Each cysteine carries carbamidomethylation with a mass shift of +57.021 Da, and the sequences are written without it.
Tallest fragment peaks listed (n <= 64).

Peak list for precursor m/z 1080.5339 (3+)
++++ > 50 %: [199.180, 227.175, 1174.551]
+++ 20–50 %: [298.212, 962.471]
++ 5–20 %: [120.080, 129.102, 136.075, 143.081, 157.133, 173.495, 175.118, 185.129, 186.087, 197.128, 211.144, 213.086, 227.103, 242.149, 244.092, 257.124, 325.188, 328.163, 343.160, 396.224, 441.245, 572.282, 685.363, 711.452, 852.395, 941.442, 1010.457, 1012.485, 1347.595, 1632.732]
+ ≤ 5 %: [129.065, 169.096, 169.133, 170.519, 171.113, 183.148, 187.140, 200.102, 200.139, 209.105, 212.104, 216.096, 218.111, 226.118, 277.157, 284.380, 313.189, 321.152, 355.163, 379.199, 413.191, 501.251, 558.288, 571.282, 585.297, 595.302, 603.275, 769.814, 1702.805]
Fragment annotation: 120.08 is immonium F, 129.07 is internal-AG, 136.08 is immonium Y, 143.08 is internal-AA, 157.13 is internal-LA-28, 171.11 is internal-AV, 175.12 is y1, 185.13 is internal-LA, 186.09 is internal-GQ, 199.18 is a2, 200.10 is internal-AAG, 209.11 is internal-HA, 213.09 is internal-DP, 216.10 is internal-SQ, 227.18 is b2, 242.15 is internal-QL, 257.12 is internal-AGQ, 298.21 is b3, 321.15 is y2-17, 328.16 is internal-AAGQ, 343.16 is internal-AVDG, 413.19 is internal-QFH, 572.28 is y4, 603.28 is internal-PDNYI, 685.36 is y5, 962.47 is y7, 1174.55 is y9
Assignment: LLAAGQLADALSQFHAAVDGDPDNYIAYYR isolated at M+1 - good
Modified residues: none | Theoretical neutral mass: 3237.5731 Da | Share of listed intensity explained: 70% | Species: Homo sapiens | Order not shown by the fragments: A4-D21, P22-D23, N24-Y25, A27-Y29

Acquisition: Material from Homo sapiens was analysed. The sample: strain: primary fibroblasts; material: cell pellet; genotype: wild type; time: 0 days of labeling; growth state: confluent quiescent. enzyme=trypsin. Fragmentation by HCD.